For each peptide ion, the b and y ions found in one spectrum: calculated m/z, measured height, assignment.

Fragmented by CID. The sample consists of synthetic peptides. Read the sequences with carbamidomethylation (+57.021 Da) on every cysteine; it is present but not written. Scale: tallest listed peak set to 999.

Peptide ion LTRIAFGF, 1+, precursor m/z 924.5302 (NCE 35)
370.176	30 "y3"
371.240	589 "b3"
441.213	30 "y4"
484.324	280 "b4"
554.297	260 "y5"
555.361	360 "b5"
702.430	649 "b6"
710.398	430 "y6"
759.451	999 "b7"
811.446	340 "y7"

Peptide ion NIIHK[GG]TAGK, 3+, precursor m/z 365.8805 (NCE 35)
228.134	140 "b2"
275.171	30 "y3"
309.682	10 "y5^2+"
341.218	20 "b3"
376.219	20 "y4"
378.212	60 "y6^2+"
434.754	999 "y7^2+"
475.264	10 "b8^2+"
491.296	120 "y8^2+"
618.357	20 "y5"
755.416	10 "y6"

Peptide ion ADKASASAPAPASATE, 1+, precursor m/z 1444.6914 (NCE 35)
544.273	50 "b6"
575.267	450 "y6"
631.305	30 "b7"
646.304	20 "y7"
702.342	190 "b8"
743.357	999 "y8"
799.394	50 "b9"
814.394	280 "y9"
870.432	470 "b10"
901.426	120 "y10"
967.484	30 "b11"
972.463	40 "y11"
1038.521	210 "b12"
1059.495	60 "y12"
1125.553	130 "b13"
1130.532	40 "y13"
1196.591	300 "b14"
1258.627	509 "y14"
1297.638	330 "b15"
1373.654	20 "y15"

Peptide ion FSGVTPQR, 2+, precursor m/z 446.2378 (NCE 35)
175.119	140 "y1"
235.108	350 "b2"
251.143	10 "y4^2+"
292.129	60 "b3"
300.677	20 "y5^2+"
303.178	40 "y2"
329.188	20 "y6^2+"
372.704	80 "y7^2+"
391.198	390 "b4"
400.230	410 "y3"
492.245	120 "b5"
501.278	999 "y4"
589.298	20 "b6"
600.346	110 "y5"
657.368	869 "y6"
717.357	80 "b7"
744.400	130 "y7"

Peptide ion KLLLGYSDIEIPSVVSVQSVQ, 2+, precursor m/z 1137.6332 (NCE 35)
355.270	10 "b3"
461.235	20 "y4"
468.354	10 "b4"
647.336	20 "y6"
688.439	30 "b6"
746.404	20 "y7"
775.471	10 "b7"
814.469	20 "b15^2+"
857.985	10 "b16^2+"
890.498	40 "b8"
907.519	20 "b17^2+"
971.548	50 "b18^2+"
1003.582	110 "b9"
1015.064	30 "b19^2+"
1029.557	589 "y10"
1064.599	170 "b20^2+"
1245.709	999 "b11"
1271.684	30 "y12"
1342.762	20 "b12"
1429.794	20 "b13"
1528.862	90 "b14"
1627.931	130 "b15"
1714.963	20 "b16"
1814.031	60 "b17"

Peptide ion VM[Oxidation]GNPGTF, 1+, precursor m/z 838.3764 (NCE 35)
247.111	40 "b2"
267.134	20 "y2"
418.175	909 "b4"
421.208	999 "y4"
515.228	30 "b5"
535.251	70 "y5"
572.250	160 "b6"
592.273	230 "y6"
673.297	849 "b7"
739.308	80 "y7"

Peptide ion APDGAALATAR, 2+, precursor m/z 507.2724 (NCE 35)
169.097	40 "b2"
175.119	50 "y1"
246.156	140 "y2"
266.166	10 "y5^2+"
284.124	100 "b3"
337.203	20 "y7^2+"
341.146	90 "b4"
347.204	160 "y3"
365.714	20 "y8^2+"
412.183	220 "b5"
418.241	390 "y4"
423.227	20 "y9^2+"
471.754	999 "y10^2+"
483.220	250 "b6"
531.325	400 "y5"
596.304	170 "b7"
602.362	490 "y6"
667.341	80 "b8"
673.399	150 "y7"
730.421	210 "y8"
768.389	130 "b9"
839.426	30 "b10"
845.448	340 "y9"

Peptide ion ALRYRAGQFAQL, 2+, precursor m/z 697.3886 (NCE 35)
341.230	166 "b3"
394.730	55 "b7^2+"
458.759	111 "b8^2+"
478.266	55 "y4"
532.293	222 "b9^2+"
567.812	278 "b10^2+"
605.328	111 "y10^2+"
606.325	111 "y5"
631.841	999 "b11^2+"
660.394	222 "b5"
661.870	111 "y11^2+"
890.484	111 "y8"
1053.548	444 "y9"

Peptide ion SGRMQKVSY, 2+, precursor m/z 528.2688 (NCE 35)
182.081	130 "y1"
269.113	390 "y2"
301.162	40 "b3"
344.682	80 "b6^2+"
368.182	50 "y3"
394.216	999 "b7^2+"
432.202	40 "b4"
437.732	569 "b8^2+"
496.277	110 "y4"
560.261	230 "b5"
688.356	450 "b6"
755.376	20 "y6"
787.424	539 "b7"
874.456	20 "b8"

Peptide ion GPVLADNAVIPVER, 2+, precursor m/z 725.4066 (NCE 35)
254.150	10 "b3"
304.162	10 "y2"
367.234	30 "b4"
438.271	30 "b5"
500.283	999 "y4"
553.298	50 "b6"
598.835	20 "y11^2+"
613.367	270 "y5"
667.341	20 "b7"
712.435	130 "y6"
738.378	20 "b8"
783.472	70 "y7"
837.446	110 "b9"
897.515	70 "y8"
950.531	500 "b10"
1012.542	130 "y9"
1083.579	110 "y10"
1146.652	20 "b12"
1196.663	40 "y11"
1275.694	20 "b13"

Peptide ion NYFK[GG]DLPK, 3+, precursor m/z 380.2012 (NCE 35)
147.113	20 "y1"
244.166	160 "y2"
278.114	140 "b2"
334.164	50 "b4^2+"
357.250	170 "y3"
391.677	30 "b5^2+"
425.182	50 "b3"
431.245	999 "y6^2+"
448.219	60 "b6^2+"
472.277	110 "y4"
496.745	10 "b7^2+"
512.777	250 "y7^2+"